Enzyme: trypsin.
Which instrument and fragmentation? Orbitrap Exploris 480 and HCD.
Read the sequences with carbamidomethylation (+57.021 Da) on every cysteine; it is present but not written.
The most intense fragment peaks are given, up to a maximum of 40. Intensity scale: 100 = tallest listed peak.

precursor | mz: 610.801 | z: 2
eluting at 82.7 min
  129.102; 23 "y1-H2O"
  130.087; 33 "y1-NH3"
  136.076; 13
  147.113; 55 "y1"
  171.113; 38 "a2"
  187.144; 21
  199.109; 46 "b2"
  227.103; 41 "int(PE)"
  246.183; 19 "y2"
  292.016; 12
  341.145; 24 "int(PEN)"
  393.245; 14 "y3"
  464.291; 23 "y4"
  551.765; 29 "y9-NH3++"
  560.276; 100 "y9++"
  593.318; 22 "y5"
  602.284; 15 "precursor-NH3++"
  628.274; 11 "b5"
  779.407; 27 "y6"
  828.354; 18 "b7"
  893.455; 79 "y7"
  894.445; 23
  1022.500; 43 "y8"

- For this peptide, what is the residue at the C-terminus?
  That is lysine (K).

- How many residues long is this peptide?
  A total of 10 residues.

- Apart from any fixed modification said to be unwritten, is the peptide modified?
  No modifications to list.

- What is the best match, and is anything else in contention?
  {"TPENWEAFVK": 0.99}

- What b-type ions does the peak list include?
  b2, b5 and b7.